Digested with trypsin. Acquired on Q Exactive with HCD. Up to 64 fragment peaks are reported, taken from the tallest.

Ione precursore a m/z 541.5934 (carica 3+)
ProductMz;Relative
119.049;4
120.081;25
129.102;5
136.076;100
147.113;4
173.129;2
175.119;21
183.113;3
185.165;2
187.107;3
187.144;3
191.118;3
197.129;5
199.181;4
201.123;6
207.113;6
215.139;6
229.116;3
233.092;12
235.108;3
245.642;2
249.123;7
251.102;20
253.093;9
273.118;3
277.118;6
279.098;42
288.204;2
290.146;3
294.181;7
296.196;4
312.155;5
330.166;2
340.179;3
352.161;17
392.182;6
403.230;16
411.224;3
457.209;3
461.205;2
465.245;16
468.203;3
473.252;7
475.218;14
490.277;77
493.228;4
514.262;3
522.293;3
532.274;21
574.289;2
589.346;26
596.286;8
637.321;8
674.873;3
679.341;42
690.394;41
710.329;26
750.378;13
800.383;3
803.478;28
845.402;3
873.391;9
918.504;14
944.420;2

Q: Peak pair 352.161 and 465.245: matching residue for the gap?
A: Observed 113.084, residue mass 113.084, matched to leucine or isoleucine (L/I).

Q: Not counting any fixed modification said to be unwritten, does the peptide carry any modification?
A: Nope.

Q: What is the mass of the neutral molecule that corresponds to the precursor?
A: 1621.758 Da; that is (m/z − 1.00728) times 3.

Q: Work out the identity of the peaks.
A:
y1	175.119
y2	290.146
y3	403.230
y4	532.274
y5	679.341
y6	750.378
b2	253.093
b3	352.161
b4	465.245
b5	596.286
b6	710.329
b7	873.391
y2-NH3	273.118
y4-H2O	514.262
a7	845.402
ID-CO internal	201.123
YA-CO internal	207.113
ID internal	229.116
YA internal	235.108
FE-CO internal	249.123
FE internal	277.118
imm(F)	120.081
imm(Y)	136.076

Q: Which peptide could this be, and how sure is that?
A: DHVLMNYAFEIDR, secure

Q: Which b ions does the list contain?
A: b2, b3, b4, b5, b6 and b7.

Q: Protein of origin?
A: PPPDE domain-containing protein (PSYICH_LOCUS9879, A0A9P0GHG8), residues 363 to 375.

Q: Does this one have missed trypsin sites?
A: Zero missed sites.

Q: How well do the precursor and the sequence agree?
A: The calculated m/z comes out at 541.5926, for an error of +1.5 ppm.